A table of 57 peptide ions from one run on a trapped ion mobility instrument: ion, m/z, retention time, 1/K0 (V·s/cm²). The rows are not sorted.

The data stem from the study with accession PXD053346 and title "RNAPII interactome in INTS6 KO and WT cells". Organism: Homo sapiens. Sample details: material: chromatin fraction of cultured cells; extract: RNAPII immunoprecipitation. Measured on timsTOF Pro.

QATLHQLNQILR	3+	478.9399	23.3	0.772
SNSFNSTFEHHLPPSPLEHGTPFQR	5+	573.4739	25.8	0.863
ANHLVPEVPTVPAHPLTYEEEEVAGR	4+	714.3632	27.7	0.996
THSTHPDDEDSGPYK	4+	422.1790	5.9	0.739
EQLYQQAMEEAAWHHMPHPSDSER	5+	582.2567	26.8	0.852
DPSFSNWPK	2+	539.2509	19.6	0.861
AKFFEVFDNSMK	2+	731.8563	29.0	0.986
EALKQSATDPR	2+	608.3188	6.9	0.897
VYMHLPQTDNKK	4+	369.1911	13.2	0.695
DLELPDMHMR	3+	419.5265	27.2	0.733
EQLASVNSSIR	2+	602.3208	15.7	0.899
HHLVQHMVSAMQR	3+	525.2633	13.0	0.800
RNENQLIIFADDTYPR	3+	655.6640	29.7	0.898
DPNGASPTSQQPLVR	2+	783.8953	15.4	1.011
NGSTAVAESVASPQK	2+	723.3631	12.7	0.929
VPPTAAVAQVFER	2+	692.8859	30.2	0.967
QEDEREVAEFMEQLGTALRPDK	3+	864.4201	41.4	1.044
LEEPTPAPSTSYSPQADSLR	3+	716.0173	21.5	0.877
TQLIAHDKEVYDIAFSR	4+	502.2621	24.9	0.849
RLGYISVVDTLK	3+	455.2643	27.2	0.760
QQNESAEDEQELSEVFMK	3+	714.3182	30.9	0.956
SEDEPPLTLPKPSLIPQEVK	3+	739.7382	31.5	0.941
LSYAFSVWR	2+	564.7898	32.1	0.846
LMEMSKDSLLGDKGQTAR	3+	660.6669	18.6	0.923
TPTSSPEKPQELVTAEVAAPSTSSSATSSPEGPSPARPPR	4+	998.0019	21.1	0.983
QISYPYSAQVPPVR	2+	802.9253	24.9	1.022
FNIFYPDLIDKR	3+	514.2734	34.6	0.808
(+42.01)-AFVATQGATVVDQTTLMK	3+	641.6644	39.4	0.894
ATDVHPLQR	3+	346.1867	8.6	0.725
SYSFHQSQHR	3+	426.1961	6.7	0.700
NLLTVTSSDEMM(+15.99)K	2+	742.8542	22.7	0.976
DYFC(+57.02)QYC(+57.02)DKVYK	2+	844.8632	20.8	1.047
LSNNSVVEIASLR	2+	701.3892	27.8	0.970
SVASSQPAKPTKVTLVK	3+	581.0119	11.7	0.849
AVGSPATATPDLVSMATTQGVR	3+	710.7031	30.5	0.966
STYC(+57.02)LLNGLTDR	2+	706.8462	29.7	0.975
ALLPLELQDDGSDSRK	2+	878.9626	27.7	1.106
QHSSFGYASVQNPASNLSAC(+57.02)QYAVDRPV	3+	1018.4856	27.2	1.011
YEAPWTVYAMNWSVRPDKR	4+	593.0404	33.8	0.857
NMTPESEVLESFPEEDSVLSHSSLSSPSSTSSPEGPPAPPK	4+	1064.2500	34.6	1.084
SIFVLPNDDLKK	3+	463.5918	26.5	0.763
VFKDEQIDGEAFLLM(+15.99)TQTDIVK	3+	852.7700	34.9	0.959
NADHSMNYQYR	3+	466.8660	10.4	0.750
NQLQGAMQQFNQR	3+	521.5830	21.8	0.793
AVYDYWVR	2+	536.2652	26.9	0.871
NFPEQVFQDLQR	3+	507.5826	34.8	0.774
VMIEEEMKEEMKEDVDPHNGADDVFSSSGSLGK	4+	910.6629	28.9	0.960
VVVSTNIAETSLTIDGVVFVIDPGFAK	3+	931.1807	42.9	1.156
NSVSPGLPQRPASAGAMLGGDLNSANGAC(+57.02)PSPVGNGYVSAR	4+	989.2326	28.2	0.942
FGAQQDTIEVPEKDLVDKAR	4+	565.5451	22.6	0.828
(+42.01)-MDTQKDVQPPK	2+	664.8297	14.3	0.959
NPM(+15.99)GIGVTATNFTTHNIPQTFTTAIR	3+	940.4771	32.2	0.998
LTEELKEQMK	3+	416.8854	12.9	0.753
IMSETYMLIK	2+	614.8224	28.4	0.924
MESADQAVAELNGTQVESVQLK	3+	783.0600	29.5	0.996
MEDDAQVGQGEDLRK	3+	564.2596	11.7	0.833
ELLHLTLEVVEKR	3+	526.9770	29.2	0.814